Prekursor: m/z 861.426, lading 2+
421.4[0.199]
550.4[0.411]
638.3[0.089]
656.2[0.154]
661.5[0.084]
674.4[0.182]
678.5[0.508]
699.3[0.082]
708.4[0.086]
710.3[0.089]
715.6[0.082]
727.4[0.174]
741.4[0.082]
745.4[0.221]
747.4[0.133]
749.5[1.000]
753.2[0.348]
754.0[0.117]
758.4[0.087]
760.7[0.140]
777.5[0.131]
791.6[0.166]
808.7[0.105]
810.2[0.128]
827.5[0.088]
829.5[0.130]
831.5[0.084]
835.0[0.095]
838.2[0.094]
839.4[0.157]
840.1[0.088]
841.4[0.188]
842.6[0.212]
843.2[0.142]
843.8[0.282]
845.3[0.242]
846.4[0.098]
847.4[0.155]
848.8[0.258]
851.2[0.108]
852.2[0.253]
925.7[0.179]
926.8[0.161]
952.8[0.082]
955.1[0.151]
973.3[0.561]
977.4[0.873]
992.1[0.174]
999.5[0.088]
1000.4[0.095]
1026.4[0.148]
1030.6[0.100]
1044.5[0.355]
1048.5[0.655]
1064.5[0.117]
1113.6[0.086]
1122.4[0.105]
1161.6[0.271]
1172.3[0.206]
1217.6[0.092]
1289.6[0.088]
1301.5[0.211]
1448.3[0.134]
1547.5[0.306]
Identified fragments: 421.4 [y3+], 550.4 [y4+], 656.2 [b6-H2O+], 674.4 [b6+], 678.5 [y5+], 727.4 [b7-H2O+], 745.4 [b7+], 749.5 [y6+], 973.3 [b9+], 977.4 [y8+], 1026.4 [b10-H2O+], 1030.6 [y9-H2O+], 1044.5 [b10+], 1048.5 [y9+], 1161.6 [y10+], 1172.3 [b11+], 1289.6 [y11+], 1301.5 [b12+], 1547.5 [b14+]
Candidates, best first:
1. TSDEQLADIAQEFVR (fairly confident, 90%)
Formula: C73H116N20O28
Calculated mass: 1720.8268 Da
Bond coverage: 9 of 14

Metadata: Species in the dataset: Bathymodiolus thermophilus and Bathymodiolus azoricus. The sample: material: gill tissue. Proteolysis was carried out with trypsin. Fragment tolerance: 0.5 m/z.